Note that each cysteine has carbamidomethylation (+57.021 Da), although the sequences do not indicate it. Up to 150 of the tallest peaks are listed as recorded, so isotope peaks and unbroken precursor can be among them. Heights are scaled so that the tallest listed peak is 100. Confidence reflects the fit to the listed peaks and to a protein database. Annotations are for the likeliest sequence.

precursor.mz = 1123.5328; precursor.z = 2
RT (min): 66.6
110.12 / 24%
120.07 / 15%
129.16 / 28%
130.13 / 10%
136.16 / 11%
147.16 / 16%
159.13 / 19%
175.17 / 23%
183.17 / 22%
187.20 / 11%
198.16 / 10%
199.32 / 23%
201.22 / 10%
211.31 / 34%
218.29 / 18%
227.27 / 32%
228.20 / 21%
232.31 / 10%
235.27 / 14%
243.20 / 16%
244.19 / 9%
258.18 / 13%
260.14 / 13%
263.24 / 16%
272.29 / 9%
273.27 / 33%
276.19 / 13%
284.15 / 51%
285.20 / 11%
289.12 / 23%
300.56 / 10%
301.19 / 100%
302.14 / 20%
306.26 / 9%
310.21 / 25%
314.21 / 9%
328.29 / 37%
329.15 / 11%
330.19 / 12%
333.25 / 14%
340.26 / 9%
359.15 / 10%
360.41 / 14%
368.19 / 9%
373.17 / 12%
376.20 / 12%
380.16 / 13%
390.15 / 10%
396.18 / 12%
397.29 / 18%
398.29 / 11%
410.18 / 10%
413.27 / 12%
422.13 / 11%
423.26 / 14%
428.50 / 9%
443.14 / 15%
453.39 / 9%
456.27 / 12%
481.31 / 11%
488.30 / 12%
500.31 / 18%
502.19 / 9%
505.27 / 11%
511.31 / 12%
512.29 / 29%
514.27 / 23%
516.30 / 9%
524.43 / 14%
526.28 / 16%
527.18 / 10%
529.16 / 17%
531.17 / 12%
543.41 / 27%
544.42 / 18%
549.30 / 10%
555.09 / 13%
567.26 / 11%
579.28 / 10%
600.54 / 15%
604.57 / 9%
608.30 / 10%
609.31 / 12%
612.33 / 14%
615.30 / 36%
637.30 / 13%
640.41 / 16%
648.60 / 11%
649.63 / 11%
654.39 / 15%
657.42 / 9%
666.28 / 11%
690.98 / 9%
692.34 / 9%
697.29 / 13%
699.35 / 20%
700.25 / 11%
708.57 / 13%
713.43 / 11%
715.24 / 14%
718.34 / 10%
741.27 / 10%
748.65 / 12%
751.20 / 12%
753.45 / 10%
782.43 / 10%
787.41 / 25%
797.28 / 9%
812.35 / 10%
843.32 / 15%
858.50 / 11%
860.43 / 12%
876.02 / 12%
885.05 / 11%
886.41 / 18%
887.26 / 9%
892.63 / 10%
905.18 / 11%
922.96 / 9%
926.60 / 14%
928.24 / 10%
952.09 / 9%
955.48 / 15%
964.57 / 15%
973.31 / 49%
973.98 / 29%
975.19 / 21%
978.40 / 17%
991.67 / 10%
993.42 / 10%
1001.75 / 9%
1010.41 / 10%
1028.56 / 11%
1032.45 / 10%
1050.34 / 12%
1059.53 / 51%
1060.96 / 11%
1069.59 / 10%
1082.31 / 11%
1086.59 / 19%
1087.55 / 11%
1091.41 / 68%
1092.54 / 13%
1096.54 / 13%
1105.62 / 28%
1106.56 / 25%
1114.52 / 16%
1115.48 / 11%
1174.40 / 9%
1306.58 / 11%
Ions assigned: 175.17 y1 +R, 276.19 y2 +T, 514.27 y4 +HT, 615.30 y5 +T, 787.41 y7 +GD, 886.41 y8 +V, 1086.59 y10 +LS, 1306.58 y12 +GY, 301.19 b2 +YH, 511.31 b4 +PL, 697.29 b5 +W, 812.35 b6 +D, 258.18 y2-H2O, 955.48 y9-H2O, 1069.59 y10-NH3, 380.16 b3-H2O, 273.27 a2, 973.31 y9 or y17^2, 1114.52 precursor-H2O^2, 110.12 imm. H, 159.13 imm. W, 887.26 y8 M+1, 1087.55 y10 M+1
Potential peptides:
* YHPLWDQGYLSVGDTHTTR, 98%
Modifications: none; Elemental formula: C101H144N28O31; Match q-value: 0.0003; Observed mass: 2245.051 Da; Order not shown by the fragments: Y1-H2, P3-L4, G8-Y9, L10-S11, G13-D14, H16-T17

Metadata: The peptides result from digestion with trypsin. Mass spectrometer: Orbitrap Fusion Lumos. Expect fragment mass errors of up to 0.5 m/z.